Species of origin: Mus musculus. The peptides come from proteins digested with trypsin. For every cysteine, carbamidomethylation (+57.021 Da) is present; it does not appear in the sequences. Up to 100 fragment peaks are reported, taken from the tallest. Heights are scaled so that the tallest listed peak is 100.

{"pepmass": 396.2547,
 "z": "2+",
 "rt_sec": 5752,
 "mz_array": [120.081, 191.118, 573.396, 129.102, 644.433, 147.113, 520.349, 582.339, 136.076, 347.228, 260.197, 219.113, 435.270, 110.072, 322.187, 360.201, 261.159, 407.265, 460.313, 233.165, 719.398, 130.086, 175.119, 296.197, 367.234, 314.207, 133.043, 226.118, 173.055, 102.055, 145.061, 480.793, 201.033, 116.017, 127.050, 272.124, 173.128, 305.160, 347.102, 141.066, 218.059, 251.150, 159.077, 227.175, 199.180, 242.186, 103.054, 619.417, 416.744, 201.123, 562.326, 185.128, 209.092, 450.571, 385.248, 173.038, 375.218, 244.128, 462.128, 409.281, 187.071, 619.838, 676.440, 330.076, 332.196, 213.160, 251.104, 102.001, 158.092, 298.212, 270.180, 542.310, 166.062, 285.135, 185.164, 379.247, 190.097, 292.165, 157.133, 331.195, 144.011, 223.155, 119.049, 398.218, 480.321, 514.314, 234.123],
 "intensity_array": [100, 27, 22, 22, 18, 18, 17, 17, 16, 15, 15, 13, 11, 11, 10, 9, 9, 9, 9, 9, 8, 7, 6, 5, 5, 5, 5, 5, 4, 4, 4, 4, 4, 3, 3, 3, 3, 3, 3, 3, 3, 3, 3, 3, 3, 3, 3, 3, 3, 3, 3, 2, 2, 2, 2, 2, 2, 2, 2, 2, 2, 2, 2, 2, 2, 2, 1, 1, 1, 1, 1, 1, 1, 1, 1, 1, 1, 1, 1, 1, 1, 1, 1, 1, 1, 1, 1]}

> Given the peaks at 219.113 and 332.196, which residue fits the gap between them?
Delta = 113.083; match: leucine or isoleucine (L/I) (residue mass 113.084).

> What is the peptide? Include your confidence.
FALISIK 0.99

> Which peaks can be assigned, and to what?
120.08 [imm. F] | 129.10 [y1-H2O] | 130.09 [y1-NH3] | 147.11 [y1] | 157.13 [int(AL-CO)] | 173.13 [int(IS-CO)] | 185.13 [int(AL)] | 191.12 [a2] | 199.18 [int(LI-CO)] | 201.12 [int(IS)] | 219.11 [b2] | 227.18 [int(LI)] | 242.19 [y2-H2O] | 260.20 [y2] | 298.21 [int(ALI)] | 314.21 [y6-NH3++] | 332.20 [b3] | 347.23 [y3] | 460.31 [y4] | 573.40 [y5] | 644.43 [y6]
Probably mixed in: CGEDYKLHFIFR (4+, m/z 396.95): 175.12 [y1] | 218.06 [b2] | 322.19 [y2] | 347.10 [b3] | 435.27 [y3] | 462.13 [b4] | 582.34 [y4] | 719.40 [y5]